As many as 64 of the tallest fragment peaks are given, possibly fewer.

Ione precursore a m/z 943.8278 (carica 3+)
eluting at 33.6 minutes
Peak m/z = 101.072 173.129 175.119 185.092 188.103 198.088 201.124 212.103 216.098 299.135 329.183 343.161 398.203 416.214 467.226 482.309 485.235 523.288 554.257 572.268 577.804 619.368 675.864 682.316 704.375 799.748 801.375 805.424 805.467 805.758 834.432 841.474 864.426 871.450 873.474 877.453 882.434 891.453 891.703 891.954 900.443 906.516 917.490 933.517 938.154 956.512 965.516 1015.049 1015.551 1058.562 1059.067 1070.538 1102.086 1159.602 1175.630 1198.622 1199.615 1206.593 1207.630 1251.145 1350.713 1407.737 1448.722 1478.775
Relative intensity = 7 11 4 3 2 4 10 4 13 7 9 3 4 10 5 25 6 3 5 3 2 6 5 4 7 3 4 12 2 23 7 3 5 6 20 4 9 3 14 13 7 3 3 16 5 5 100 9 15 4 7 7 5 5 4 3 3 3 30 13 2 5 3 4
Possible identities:
1. TVQSPNSSVPSPGLAGPVTM[+15.9949]TSVHPPIR | 0.99
Mods: oxidation on M20 | Theoretical neutral mass: 2828.4491 Da | Intensity explained: 77% | Bonds covered: 17 of 27 | From protein: Transcription intermediary factor 1-alpha (TRIM24, O15164) | Protein positions: 657-684 | Organism: Homo sapiens | Stretches of unproven order: T1-V2, P5-N6, P10-S11, P12-L14, P17-V18, T19-M20, S22-V23, P25-I27
Interpreted peaks: 965.516 (y19(2+)), 1207.630 (y24(2+)), 482.309 (y4), 873.474 (y17(2+)), 933.517 (y19-64(2+)), 1015.551 (y20(2+) 13C), 216.098 (int(QS)), 1251.145 (y25(2+)), 173.129 (a2), 201.124 (b2), 416.214 (b4), 1015.049 (y20(2+)), 882.434 (b9-18), 329.183 (b3), 1059.067 (y21(2+) 13C), 834.432 (y25(3+)), 704.375 (y13(2+)), 900.443 (b9), 101.072 (Imm-Q), 299.135 (int(SPN)), 619.368 (y5), 485.235 (int(PNSSV)), 1407.737 (y13), 956.512 (y19-18(2+)), 1102.086 (y22(2+)), 675.864 (y12(2+)), 938.154 (precursor-17(3+)), 1175.630 (y24-64(2+)), 1058.562 (y21(2+)), 398.203 (b4-18), 175.119 (y1), 212.103 (int(PN)), 198.088 (int(QS-18)), 1478.775 (y14), 801.375 (b8), 523.288 (int(PSPGLA)), 185.092 (int(SP)), 841.474 (y17-64(2+)), 906.516 (y8), 1198.622 (y24-18(2+)), 577.804 (y10(2+)), 1350.713 (y12), 805.467 (y7), 188.103 (int(QS-28))

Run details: Organism of origin: Homo sapiens. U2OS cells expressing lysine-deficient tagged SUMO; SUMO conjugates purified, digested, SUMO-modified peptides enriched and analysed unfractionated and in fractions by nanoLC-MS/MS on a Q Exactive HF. Cleavage enzyme: trypsin. The technique used to fragment the peptides was HCD.